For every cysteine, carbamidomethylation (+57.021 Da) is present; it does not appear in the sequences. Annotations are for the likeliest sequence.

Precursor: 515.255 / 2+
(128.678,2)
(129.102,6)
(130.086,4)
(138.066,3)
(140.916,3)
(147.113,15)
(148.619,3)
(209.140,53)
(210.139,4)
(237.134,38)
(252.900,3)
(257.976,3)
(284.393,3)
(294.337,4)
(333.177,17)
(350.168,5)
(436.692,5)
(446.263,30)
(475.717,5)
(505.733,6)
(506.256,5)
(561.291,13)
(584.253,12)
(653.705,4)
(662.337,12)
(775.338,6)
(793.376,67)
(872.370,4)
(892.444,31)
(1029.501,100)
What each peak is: 129.102 -> y1-18, 130.086 -> y1-17, 147.113 -> y1, 209.140 -> a2, 237.134 -> b2, 333.177 -> y3, 350.168 -> b3-18, 446.263 -> y4, 561.291 -> y5, 584.253 -> b5, 662.337 -> y6, 793.376 -> y7, 892.444 -> y8, 1029.501 -> parent
First choice: HVMTN[Deamidated]LGEK
Confidence: confident, 99%
Other contenders: none
Elemental formula: C43H72N12O15S
Explained intensity: 87%
Observed mass: 1028.495 Da
Order not fixed by the main ion series: G7-E8

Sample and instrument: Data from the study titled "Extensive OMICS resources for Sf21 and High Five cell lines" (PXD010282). The study's record names Spodoptera frugiperda and Trichoplusia ni. Sample conditions: strain: High Five; material: cells; extract: tryptic peptides, high pH reversed-phase prefractionated; method: MaxQuant Andromeda peak list, HCD FTMS. Digestion of the proteins employed trypsin. The peak lists were processed by MaxQuant, which moves fragments of known charge to their 1+ m/z.